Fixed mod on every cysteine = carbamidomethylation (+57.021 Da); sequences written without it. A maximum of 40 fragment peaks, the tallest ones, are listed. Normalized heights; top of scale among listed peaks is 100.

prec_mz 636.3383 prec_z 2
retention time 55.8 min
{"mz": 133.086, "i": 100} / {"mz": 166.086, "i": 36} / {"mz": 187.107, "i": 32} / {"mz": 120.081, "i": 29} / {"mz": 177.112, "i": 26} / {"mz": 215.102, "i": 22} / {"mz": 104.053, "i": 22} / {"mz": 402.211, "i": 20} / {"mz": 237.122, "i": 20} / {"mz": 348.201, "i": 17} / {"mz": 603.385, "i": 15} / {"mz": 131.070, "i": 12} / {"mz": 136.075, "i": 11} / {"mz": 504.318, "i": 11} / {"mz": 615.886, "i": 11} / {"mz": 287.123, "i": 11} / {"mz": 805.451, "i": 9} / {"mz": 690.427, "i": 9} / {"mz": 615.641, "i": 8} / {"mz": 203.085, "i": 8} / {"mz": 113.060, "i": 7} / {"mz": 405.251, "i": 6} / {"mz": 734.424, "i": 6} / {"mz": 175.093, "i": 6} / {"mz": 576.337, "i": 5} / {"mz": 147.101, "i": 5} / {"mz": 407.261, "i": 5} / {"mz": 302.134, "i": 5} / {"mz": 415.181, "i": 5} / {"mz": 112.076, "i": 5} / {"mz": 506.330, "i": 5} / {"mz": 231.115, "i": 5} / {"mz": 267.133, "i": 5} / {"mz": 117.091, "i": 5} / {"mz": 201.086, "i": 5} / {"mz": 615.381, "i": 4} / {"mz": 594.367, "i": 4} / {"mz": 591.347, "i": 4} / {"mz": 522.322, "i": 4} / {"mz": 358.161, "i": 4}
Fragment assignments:
* 166.09 = y1
* 187.11 = a2
* 120.08 = F immonium
* 215.10 = b2
* 104.05 = M immonium
* 237.12 = y2
* 603.39 = internal PPPLVV
* 504.32 = internal PPPLV
* 805.45 = b8
* 405.25 = internal PPPL
* 302.13 = b3
* 506.33 = internal PPLVV
Hits:
  DVSPPPLVVMAF | 80%

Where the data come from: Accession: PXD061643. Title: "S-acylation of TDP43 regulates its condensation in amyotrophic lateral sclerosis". The analysed material came from Homo sapiens. Recorded for this sample: strain: SH-SY5Y; material: cells; genotype: TurboID-TDP43 wild type; extract: streptavidin pull-down. Enzyme: trypsin. Mass spectrometer: Q Exactive. Fragmentation method: HCD.